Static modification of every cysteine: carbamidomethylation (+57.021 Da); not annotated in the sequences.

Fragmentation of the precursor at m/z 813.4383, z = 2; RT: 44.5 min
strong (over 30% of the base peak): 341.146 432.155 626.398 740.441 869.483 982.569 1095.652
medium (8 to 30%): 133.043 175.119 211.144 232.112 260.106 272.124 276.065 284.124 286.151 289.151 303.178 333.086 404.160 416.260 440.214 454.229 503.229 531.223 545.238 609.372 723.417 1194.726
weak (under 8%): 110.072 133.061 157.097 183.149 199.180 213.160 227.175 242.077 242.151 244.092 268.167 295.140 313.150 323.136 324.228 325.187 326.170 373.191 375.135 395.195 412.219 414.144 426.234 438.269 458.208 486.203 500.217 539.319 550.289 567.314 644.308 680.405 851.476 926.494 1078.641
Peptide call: VGDCVIIENPLIQR
Confidence in the match: 99%
Also possible: none found
Modifications: only the fixed ones; Calculated mass: 1624.8607 Da; Intensity explained: 85%; Precursor neutral mass: 1624.862 Da; Order not shown by the fragments: V1-G2, P10-L11
Peaks accounted for: 133.043 (immonium C(cam)); 157.097 (b2); 175.119 (y1); 183.149 (int. PL-CO); 199.180 (int. II-CO); 211.144 (int. PL); 213.160 (int. VI); 227.175 (int. II); 232.112 (int. CV-CO); 242.151 (int. IQ); 244.092 (int. EN); 260.106 (int. CV); 272.124 (b3); 276.065 (int. DC); 286.151 (y2-NH3); 303.178 (y2); 323.136 (int. ENP-H2O); 324.228 (int. PLI); 325.187 (int. NPL); 333.086 (int. GDC); 341.146 (int. ENP); 373.191 (int. CVI); 375.135 (int. DCV); 404.160 (a4); 414.144 (b4-H2O); 416.260 (y3); 432.155 (b4); 438.269 (int. NPLI); 454.229 (int. IENP); 503.229 (a5); 531.223 (b5); 539.319 (y9-H2O²⁺); 609.372 (y5-NH3); 626.398 (y5); 644.308 (b6); 723.417 (y6-NH3); 740.441 (y6); 851.476 (y7-H2O); 869.483 (y7); 982.569 (y8); 1095.652 (y9); 1194.726 (y10)

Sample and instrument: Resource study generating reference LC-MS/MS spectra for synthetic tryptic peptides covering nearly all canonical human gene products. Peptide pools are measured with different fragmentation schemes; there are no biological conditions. Conditions of this sample: run type: standard. Fragmentation mode: HCD. The sample consists of synthetic peptides.